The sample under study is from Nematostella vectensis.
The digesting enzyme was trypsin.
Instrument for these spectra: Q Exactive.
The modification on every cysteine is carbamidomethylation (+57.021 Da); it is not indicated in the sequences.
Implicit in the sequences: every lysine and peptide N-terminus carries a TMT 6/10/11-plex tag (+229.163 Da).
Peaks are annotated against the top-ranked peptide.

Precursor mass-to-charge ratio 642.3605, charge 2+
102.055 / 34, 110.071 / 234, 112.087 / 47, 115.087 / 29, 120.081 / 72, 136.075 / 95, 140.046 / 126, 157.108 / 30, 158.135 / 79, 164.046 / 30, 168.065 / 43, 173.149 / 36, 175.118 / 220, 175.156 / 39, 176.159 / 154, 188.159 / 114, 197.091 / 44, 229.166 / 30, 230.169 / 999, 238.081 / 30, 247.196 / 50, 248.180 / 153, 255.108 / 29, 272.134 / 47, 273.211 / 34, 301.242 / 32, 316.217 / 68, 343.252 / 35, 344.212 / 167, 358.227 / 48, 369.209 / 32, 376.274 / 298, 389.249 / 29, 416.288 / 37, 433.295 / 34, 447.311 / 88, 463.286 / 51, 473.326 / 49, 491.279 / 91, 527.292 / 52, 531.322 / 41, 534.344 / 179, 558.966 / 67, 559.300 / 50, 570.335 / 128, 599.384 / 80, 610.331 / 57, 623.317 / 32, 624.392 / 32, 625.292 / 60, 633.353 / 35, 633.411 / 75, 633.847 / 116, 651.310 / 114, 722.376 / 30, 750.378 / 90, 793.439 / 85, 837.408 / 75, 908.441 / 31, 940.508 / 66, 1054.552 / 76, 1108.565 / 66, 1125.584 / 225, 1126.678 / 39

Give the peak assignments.
immonium F at 120.081, intact tag at 230.169, a1 at 316.217, b1 at 344.212, y1 at 376.274, y2 at 447.311, a2 at 463.286, b2 at 491.279, y3 at 534.344, a3 at 623.317, parent-H2O 2+ at 633.353, y4 at 633.411, parent-NH3 2+ at 633.847, b3 at 651.310, b4 at 750.378, y5 at 793.439, b5 at 837.408, b6 at 908.441, y6 at 940.508

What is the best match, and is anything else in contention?
NFCVSAK - almost certain, 99%

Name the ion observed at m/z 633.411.
The peak at m/z 633.411 is the ion y4, which here means the last 4 residues (VSAK), charge 1+.

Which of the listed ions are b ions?
b1, b2, b3, b4, b5 and b6.

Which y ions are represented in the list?
y1, y2, y3, y4, y5 and y6.